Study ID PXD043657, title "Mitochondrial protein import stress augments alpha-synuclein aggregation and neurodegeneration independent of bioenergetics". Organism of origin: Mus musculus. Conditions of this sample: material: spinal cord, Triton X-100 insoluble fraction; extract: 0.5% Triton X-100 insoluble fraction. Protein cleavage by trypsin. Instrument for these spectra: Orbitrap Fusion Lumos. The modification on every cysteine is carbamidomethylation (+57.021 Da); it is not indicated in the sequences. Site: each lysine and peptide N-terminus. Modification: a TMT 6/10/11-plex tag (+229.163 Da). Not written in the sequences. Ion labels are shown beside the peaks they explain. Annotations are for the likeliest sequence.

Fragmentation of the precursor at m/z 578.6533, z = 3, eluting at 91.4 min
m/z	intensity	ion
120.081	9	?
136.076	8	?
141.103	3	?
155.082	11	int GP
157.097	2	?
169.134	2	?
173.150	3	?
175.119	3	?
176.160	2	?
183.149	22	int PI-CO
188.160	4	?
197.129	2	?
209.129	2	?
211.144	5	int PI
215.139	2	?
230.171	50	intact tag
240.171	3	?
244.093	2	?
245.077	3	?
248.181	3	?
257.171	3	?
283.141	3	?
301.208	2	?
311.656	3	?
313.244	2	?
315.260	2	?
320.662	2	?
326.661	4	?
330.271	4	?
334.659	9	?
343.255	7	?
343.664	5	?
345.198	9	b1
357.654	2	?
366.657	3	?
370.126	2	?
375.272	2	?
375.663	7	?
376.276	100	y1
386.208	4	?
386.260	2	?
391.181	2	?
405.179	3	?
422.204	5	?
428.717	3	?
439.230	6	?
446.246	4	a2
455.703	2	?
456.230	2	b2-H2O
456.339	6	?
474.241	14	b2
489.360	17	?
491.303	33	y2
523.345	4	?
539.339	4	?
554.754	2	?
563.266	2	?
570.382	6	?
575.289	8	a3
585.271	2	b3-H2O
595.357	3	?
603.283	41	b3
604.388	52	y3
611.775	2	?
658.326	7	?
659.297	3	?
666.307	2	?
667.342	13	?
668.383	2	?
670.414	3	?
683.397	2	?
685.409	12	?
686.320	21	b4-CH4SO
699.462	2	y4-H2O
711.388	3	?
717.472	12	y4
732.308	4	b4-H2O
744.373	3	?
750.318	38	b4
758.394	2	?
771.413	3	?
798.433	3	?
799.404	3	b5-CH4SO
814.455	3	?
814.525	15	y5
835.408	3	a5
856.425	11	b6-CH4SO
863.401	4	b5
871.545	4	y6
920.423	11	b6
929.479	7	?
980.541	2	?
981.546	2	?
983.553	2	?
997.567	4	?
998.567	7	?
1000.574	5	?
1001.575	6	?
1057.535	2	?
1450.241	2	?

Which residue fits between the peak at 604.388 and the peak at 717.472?
A gap of 113.084 fits leucine or isoleucine (L/I), residue mass 113.084.

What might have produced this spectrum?
* DEEM(ox)IGPILDK	0.99

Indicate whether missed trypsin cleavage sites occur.
No, none.